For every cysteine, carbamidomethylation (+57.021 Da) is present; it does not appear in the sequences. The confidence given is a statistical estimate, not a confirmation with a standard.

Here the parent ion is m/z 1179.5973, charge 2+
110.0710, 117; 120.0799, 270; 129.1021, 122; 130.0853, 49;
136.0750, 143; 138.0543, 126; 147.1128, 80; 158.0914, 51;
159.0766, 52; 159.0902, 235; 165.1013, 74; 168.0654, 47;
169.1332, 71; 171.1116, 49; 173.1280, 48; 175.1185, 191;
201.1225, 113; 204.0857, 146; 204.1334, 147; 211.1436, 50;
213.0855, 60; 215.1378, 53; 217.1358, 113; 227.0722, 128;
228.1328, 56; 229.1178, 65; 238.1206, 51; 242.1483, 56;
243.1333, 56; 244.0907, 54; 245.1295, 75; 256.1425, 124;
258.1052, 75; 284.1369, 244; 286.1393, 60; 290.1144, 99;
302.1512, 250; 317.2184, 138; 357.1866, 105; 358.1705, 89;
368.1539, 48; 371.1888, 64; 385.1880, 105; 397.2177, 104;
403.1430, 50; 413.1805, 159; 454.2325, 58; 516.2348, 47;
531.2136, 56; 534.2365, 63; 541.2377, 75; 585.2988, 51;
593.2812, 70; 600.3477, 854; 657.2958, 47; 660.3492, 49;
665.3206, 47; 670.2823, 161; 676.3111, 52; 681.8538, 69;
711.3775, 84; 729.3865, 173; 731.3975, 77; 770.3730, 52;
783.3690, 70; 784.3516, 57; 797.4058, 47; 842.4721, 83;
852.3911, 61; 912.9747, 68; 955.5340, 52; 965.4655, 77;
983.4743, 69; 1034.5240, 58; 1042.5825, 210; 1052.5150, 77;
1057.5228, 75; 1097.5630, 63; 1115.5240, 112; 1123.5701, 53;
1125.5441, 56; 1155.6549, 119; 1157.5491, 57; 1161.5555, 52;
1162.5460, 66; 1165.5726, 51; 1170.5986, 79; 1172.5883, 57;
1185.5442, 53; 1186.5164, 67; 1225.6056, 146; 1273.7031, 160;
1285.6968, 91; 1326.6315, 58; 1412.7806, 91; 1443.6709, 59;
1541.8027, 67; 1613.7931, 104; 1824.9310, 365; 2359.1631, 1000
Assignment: LMGMTPWEQELSLLEPWIGK (very strong, 99%)
Matched intensity: 43%
Cleavages seen: 13 of 19
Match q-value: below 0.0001
Species: Mus musculus
Precursor neutral mass: 2357.180 Da
Residues the ladder does not order: L1-M2, M4-T5, P6-W7, Q9-E10, S12-L13, P16-W17
Marked peaks: y5 600.3477; y15 1824.9310; b3 302.1512; b3-H2O 284.1369; imm(W) 159.0902; y9 1042.5825; y6 729.3865; internal PWEQE 670.2823; internal PWE 413.1805; y2 204.1334; y3 317.2184; y1-H2O 129.1021; y10 1155.6549; a2 217.1358; internal WIG 357.1866; internal PWI 397.2177; internal GMT 290.1144; y12 1412.7806; y6-H2O 711.3775; y7 842.4721; y1 147.1128; precursor-H2O 2+ 1170.5986; b2 245.1295; internal PWEQ 541.2377; y18 2+ 1057.5228; y15 2+ 912.9747; y13 1541.8027; internal QEL 371.1888; b5 534.2365; y1-NH3 130.0853; b5-H2O 516.2348

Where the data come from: organism=Mus musculus. Protein digestion was performed with trypsin. Spectrometer: Orbitrap Exploris 480.